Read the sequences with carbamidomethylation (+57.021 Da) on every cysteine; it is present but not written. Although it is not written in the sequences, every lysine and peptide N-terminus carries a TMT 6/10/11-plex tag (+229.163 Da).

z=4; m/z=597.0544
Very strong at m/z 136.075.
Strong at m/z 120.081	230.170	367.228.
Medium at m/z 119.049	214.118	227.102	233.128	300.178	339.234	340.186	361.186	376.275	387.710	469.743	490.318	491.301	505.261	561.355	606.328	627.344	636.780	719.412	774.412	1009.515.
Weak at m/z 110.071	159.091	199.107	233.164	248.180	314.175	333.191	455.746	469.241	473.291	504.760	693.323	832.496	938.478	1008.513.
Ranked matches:
* HPYFYAPELLYYANK and a calcium ion in place of two protons (+37.947 Da), position not fixed by the fragments, 90%
Identified fragments:
376.275 → y1 +K
490.318 → y2 +N
561.355 → y3 +A
367.228 → b1 +H
627.344 → b3 +PY
314.175 → b3²⁺
774.412 → b4 +F
387.710 → b4²⁺
469.241 → b5²⁺ +Y
1008.513 → b6 +A
504.760 → b6²⁺
636.780 → b8²⁺ +PE[Cation:Ca]
693.323 → b9²⁺ +L
473.291 → y2-NH3
339.234 → a1
110.071 → imm H
120.081 → imm F
136.075 → imm Y
230.170 → cleaved tag

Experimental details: Taxon: Mus musculus. Experimental condition: material: primary lung fibroblasts; tmt channels: control, hypoosmotic, hyperosmotic, low temperature, high temperature (duplicates) mixed in one run. Peptides were produced with trypsin as the protease. The instrument was Q Exactive, and the fragmentation method was HCD.